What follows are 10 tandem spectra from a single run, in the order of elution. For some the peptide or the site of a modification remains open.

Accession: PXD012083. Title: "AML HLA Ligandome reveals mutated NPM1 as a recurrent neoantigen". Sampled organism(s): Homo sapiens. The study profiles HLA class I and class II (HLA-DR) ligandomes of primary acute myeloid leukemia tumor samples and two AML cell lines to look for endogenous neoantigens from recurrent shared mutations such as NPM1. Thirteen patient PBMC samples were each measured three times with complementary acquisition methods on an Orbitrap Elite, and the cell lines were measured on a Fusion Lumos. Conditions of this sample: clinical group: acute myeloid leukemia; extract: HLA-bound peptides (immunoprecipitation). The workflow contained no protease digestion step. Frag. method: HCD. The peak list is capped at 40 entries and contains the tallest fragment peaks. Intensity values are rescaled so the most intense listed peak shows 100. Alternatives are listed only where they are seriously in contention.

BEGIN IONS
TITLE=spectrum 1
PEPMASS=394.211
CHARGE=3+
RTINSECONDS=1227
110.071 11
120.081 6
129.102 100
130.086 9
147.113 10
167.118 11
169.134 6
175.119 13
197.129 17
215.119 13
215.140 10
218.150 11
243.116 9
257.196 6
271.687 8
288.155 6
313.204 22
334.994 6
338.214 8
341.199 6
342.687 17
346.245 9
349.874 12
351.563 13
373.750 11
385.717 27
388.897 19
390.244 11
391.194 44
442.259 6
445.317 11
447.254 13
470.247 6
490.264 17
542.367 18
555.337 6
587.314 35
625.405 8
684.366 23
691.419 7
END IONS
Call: not identified

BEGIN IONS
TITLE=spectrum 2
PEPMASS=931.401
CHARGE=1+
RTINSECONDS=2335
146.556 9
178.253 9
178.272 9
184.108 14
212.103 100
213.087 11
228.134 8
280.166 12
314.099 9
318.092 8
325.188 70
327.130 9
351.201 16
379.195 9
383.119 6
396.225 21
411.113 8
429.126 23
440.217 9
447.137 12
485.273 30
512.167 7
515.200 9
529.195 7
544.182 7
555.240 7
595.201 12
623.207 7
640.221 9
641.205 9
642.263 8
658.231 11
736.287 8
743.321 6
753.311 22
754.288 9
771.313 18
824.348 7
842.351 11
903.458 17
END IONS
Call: ESDDPNLAA (95%)
Modifications: none
Formula: C37H58N10O18
Calculated mass: 930.3931 Da
Matched intensity: 47%
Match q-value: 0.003
Protein match: Ubiquitin-conjugating enzyme E2 Q1 (UBE2Q1, Q7Z7E8)
Peak annotations: 318.09: internal SDD; 325.19: internal PNL; 327.13: internal DPN; 396.23: internal PNLA; 429.13: b4-H2O+; 447.14: b4+; 485.27: y5+; 544.18: b5+; 640.22: b6-H2O+; 641.21: b6-NH3+; 658.23: b6+; 743.32: a7+; 753.31: b7-H2O+; 754.29: b7-NH3+; 771.31: b7+; 824.35: b8-H2O+; 842.35: b8+

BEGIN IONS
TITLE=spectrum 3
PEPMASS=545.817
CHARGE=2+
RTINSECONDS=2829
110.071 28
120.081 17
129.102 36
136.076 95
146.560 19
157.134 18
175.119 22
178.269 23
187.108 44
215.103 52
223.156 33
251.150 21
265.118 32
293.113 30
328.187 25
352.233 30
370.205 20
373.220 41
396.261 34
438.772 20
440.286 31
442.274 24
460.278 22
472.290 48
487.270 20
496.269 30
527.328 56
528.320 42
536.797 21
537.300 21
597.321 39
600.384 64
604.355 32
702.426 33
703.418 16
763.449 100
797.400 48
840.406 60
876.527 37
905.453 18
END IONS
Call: VDLLSALGFR (40%) / VDLKAELFR (20%)
More than one sequence is compatible with the scan.
Peak annotations for the first candidate: 120.08: imm(F); 175.12: y1+; 187.11: a2+; 215.10: b2+; 328.19: b3+; 373.22: y7-H2O++; 438.77: y8++; 537.30: prec-NH3++; 763.45: y7+; 876.53: y8+

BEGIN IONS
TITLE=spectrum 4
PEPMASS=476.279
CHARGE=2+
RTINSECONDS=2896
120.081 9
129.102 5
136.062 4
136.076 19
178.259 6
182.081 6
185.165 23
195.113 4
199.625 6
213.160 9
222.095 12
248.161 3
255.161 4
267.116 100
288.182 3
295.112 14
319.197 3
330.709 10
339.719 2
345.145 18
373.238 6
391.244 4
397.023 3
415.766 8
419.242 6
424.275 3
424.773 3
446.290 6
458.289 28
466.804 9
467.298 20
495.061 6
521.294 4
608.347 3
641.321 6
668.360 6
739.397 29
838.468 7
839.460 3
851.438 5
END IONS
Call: IVAFTTATK (98%)
Modifications: none
Formula: C44H74N10O13
Calculated mass: 950.5437 Da
Matched intensity: 23%
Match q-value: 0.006
Protein match: Dolichyl-phosphate beta-glucosyltransferase (ALG5, Q9Y673)
Peak annotations: 120.08: imm(F); 129.10: y1-H2O+; 185.17: a2+; 213.16: b2+; 248.16: y2+; 319.20: y3+; 521.29: y5+; 668.36: y6+; 739.40: y7+; 838.47: y8+

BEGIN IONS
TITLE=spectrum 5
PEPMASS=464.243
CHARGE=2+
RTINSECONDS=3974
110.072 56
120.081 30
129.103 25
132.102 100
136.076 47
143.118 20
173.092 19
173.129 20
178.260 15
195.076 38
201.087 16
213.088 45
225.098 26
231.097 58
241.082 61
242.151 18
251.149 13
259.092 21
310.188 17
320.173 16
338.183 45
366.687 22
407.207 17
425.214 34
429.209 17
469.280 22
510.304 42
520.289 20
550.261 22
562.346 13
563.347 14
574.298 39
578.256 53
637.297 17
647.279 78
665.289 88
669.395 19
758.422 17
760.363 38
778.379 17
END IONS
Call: EESLHSIL (65%)
Peak annotations: 110.07: imm(H); 132.10: y1+; 231.10: a2+; 241.08: b2-H2O+; 259.09: b2+; 320.17: internal SLH-H2O; 338.18: internal SLH; 425.21: internal SLHS; 469.28: y4+; 578.26: b5-H2O+; 665.29: b6-H2O+; 669.40: y6+; 778.38: b7-H2O+

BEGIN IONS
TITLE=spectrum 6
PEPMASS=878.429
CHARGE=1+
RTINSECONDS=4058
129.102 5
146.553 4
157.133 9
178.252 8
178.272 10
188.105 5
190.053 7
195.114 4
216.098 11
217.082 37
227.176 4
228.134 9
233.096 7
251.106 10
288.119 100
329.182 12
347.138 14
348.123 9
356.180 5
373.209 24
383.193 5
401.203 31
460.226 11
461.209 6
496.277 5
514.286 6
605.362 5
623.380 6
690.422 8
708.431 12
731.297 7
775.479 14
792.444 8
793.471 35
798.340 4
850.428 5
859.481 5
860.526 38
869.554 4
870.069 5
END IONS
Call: SEAILNTM (90%)
Modifications: none
Formula: C36H63N9O14S
Calculated mass: 877.4215 Da
Matched intensity: 58%
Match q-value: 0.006
Protein match: Serine/threonine-protein kinase PINK1, mitochondrial (PINK1, Q9BXM7)
Peak annotations: 188.11: internal NT-CO; 216.10: internal NT; 217.08: b2+; 227.18: internal IL; 228.13: internal LN; 233.10: y2-H2O+; 251.11: y2+; 288.12: b3+; 329.18: internal LNT; 347.14: y3-H2O+; 373.21: a4+; 383.19: b4-H2O+; 401.20: b4+; 460.23: y4-H2O+; 461.21: y4-NH3+; 496.28: b5-H2O+; 514.29: b5+

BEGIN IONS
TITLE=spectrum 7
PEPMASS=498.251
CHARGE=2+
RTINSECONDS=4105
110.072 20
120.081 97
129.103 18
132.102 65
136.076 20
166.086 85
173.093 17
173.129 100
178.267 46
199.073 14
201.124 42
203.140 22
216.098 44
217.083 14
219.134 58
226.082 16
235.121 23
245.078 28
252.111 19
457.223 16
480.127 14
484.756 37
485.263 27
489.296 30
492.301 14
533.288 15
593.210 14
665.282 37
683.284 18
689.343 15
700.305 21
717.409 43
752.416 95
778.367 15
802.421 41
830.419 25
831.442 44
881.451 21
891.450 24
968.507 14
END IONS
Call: NEGRPYLF (80%)
Peak annotations: 120.08: imm(F); 136.08: imm(Y); 166.09: y1+; 216.10: a2+; 226.08: b2-H2O+; 457.22: b4+; 700.31: b6-NH3+; 752.42: y6+; 802.42: a7+; 830.42: b7+; 881.45: y7+

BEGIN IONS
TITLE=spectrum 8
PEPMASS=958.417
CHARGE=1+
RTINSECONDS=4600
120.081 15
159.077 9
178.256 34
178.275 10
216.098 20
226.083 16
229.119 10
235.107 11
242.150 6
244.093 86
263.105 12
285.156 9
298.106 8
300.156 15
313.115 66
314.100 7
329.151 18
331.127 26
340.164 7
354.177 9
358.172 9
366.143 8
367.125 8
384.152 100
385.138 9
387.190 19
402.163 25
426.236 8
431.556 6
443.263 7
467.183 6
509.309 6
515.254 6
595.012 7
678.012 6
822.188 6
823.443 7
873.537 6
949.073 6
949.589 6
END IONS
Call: NESAIDFY (95%)
Modifications: none
Formula: C43H59N9O16
Calculated mass: 957.4080 Da
Matched intensity: 57%
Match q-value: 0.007
Protein match: N-alpha-acetyltransferase 50 (NAA50, Q9GZZ1)
Peak annotations: 120.08: imm(F); 159.08: internal SA; 216.10: a2+; 229.12: internal ID; 235.11: internal DF-CO; 244.09: b2+; 263.11: internal DF; 300.16: internal AID; 329.15: y2+; 331.13: b3+; 384.15: b4-H2O+; 385.14: b4-NH3+; 387.19: internal SAID; 402.16: b4+

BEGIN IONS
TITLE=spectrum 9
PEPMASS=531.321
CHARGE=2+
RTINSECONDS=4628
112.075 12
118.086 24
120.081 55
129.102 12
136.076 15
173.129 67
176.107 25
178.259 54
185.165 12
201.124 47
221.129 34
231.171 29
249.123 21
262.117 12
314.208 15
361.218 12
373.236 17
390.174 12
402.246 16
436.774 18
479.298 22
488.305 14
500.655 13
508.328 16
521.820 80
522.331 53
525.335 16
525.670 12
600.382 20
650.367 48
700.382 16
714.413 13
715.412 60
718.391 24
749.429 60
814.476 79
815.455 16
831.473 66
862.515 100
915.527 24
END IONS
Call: FNQKSILIV (85%)
Modifications: none
Formula: C50H84N12O13
Calculated mass: 1060.6281 Da
Matched intensity: 19%
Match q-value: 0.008
Peak annotations: 118.09: y1+; 120.08: imm(F); 231.17: y2+; 262.12: b2+; 390.17: b3+; 700.38: b6-H2O+; 718.39: b6+; 831.47: b7+

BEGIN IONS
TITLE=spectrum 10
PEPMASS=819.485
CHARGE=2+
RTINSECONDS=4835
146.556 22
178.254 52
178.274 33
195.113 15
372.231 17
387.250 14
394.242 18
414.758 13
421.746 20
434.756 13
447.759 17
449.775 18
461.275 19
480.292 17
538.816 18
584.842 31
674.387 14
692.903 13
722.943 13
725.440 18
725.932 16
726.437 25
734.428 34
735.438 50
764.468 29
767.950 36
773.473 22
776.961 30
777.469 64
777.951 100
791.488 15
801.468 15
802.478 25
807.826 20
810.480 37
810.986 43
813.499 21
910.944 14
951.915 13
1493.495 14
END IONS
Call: none found